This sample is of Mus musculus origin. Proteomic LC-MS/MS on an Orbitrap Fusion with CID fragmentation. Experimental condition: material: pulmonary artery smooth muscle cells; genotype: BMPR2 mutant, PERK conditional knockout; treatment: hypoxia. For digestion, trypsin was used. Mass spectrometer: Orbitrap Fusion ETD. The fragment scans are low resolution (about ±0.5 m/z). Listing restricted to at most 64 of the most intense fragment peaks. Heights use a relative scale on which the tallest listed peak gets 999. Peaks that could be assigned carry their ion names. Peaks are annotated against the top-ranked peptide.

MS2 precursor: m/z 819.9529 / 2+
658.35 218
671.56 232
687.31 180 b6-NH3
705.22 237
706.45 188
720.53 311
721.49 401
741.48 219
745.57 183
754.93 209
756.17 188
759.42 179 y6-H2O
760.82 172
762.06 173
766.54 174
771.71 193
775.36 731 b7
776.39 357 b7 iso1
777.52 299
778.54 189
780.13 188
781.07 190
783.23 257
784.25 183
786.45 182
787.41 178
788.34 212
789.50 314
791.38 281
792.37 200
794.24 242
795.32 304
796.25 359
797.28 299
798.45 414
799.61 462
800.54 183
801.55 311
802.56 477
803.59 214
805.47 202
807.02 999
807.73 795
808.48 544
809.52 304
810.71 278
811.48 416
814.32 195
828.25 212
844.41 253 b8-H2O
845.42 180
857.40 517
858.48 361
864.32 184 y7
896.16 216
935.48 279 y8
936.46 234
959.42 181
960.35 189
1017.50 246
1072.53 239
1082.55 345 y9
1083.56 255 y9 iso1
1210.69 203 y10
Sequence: SLNNKFASFIDKVR - 90%
Chemical formula: C74H119N21O21
Monoisotopic mass: 1637.8889 Da
Error: +1.4 ppm
Matched intensity: 16%
Backbone bonds with an ion: 4 of 13
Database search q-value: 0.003
Measured neutral mass: 1637.891 Da
Order not shown by the fragments: S1-N4, S8-R14